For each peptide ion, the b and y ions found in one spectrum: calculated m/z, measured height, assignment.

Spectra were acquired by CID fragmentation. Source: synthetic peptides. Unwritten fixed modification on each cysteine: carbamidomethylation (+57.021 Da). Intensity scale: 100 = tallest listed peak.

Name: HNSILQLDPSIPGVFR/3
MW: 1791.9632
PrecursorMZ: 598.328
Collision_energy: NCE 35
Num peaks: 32
283.16 2 b5++
288.17 16 y5++
322.19 4 y2
339.14 2 b3
347.19 8 b6++
403.73 19 b7++
436.75 100 y8++
452.23 14 b4
461.24 30 b8++
478.28 4 y4
494.27 13 y9++
509.77 7 b9++
550.81 7 y10++
553.29 5 b10++
565.31 14 b5
575.33 71 y5
609.83 14 b11++
614.84 1 y11++
658.35 1 b12++
671.38 1 y12++
688.41 5 y6
693.37 32 b6
727.92 1 y13++
736.40 8 b14++
775.45 5 y7
806.45 12 b7
872.50 56 y8
921.48 52 b8
987.53 8 y9
1100.61 1 y10
1105.56 2 b10
1218.65 7 b11

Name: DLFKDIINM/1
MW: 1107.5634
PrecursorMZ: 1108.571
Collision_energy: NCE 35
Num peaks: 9
376.19 6 b3
504.28 19 b4
619.31 48 b5
732.39 86 b6
733.39 19 y6
845.48 100 b7
880.46 15 y7
959.52 33 b8
993.54 18 y8

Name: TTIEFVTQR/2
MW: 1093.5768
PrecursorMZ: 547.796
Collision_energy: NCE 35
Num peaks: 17
175.12 12 y1
203.10 19 b2
303.18 16 y2
316.19 6 b3
390.21 3 y6++
404.23 77 y3
445.23 32 b4
446.75 66 y7++
497.27 4 y8++
503.29 52 y4
592.30 12 b5
650.36 100 y5
691.37 19 b6
779.40 87 y6
792.41 5 b7
892.49 66 y7
920.47 4 b8

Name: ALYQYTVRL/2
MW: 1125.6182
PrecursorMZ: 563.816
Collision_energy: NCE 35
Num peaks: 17
185.13 3 b2
288.20 11 y2
348.19 6 b3
387.27 8 y3
390.22 1 y6++
471.76 54 y7++
476.25 11 b4
488.32 27 y4
498.27 100 b8++
528.30 6 y8++
639.31 8 b5
651.38 32 y5
740.36 4 b6
779.44 22 y6
839.43 5 b7
942.50 19 y7
995.53 4 b8

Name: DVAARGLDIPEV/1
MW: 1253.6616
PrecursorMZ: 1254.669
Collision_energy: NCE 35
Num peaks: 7
513.28 4 b5
683.38 19 b7
798.41 100 b8
911.49 17 b9
1040.57 5 y10
1137.59 13 b11
1139.64 42 y11

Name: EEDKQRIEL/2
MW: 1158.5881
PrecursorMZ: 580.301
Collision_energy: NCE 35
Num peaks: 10
393.75 33 y6++
450.23 13 b7++
451.26 53 y7++
514.75 100 b8++
515.78 53 y8++
530.33 27 y4
658.39 33 y5
786.48 13 y6
899.46 20 b7
901.51 13 y7

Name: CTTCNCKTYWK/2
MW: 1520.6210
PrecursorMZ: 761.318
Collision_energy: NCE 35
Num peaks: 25
262.09 14 b2
333.19 50 y2
363.13 8 b3
496.26 46 y3
500.24 4 y7++
513.69 6 b8++
523.16 4 b4
580.25 14 y8++
595.23 4 b9++
597.30 56 y4
630.78 100 y9++
637.21 8 b5
681.30 34 y10++
688.27 20 b10++
725.40 42 y5
797.24 10 b6
885.43 30 y6
925.33 14 b7
999.47 46 y7
1026.38 22 b8
1159.50 54 y8
1189.44 70 b9
1260.55 56 y9
1361.60 2 y10
1375.52 44 b10

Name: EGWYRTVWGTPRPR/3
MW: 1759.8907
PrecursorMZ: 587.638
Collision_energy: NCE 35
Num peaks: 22
175.12 6 y1
187.07 6 b2
263.17 25 y4++
272.17 25 y2
313.69 6 y5++
342.20 12 y6++
373.15 12 b3
435.24 56 y7++
484.77 19 y8++
525.33 81 y4
535.30 100 y9++
626.37 6 y5
667.32 25 b11++
683.39 31 y6
692.32 12 b5
694.88 19 y11++
745.37 31 b12++
793.36 25 b6
816.43 19 y13++
869.47 19 y7
892.43 44 b7
1135.53 6 b9